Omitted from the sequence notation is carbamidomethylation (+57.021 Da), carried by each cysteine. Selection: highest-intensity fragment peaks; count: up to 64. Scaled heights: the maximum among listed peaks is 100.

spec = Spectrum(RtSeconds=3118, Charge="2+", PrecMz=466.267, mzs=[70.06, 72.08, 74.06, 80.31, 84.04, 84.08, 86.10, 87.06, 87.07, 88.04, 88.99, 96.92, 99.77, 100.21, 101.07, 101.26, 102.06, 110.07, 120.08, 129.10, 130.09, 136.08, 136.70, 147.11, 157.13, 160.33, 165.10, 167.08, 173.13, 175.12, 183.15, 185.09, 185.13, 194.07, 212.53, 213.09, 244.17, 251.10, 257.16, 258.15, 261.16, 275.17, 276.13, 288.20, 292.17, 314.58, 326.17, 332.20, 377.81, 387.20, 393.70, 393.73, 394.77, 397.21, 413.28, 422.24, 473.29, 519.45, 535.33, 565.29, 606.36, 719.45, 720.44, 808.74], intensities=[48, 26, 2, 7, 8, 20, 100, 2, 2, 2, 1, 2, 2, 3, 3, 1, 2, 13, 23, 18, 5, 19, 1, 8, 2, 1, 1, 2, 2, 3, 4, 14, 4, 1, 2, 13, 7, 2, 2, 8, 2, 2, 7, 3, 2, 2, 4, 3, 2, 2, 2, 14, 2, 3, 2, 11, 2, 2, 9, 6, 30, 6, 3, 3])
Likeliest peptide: DPIALFQK
Confidence: 0.99
Also possible: none in contention
Formula: C44H70N10O12; Calculated mass: 930.5175 Da; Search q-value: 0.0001; Observed mass: 930.519 Da; Order taken from the database: D1-P2
Assignments: immonium L/I = 86.10 | immonium P = 70.06 | y5 = 606.36 | immonium F = 120.08 | immonium K-NH3 = 84.08 | y1-H2O = 129.10 | a2 = 185.09 | b2 = 213.09 | y3 = 422.24 | y4 = 535.33 | immonium Q-NH3 = 84.04 | y2-NH3 = 258.15 | y1 = 147.11 | FQ internal = 276.13 | y6 = 719.45 | y1-NH3 = 130.09 | b3 = 326.17 | IA internal = 185.13 | immonium Q = 101.07 | ALF internal = 332.20 | b4 = 397.21 | LF internal = 261.16 | y2-H2O = 257.16 | y2 = 275.17 | IA-CO internal = 157.13 | a1 = 88.04

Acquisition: The specimen is from Schistosoma mansoni. Conditions of this sample: material: esophageal fragment; time: adult, 45 days after mouse infection. The peptides result from digestion with trypsin.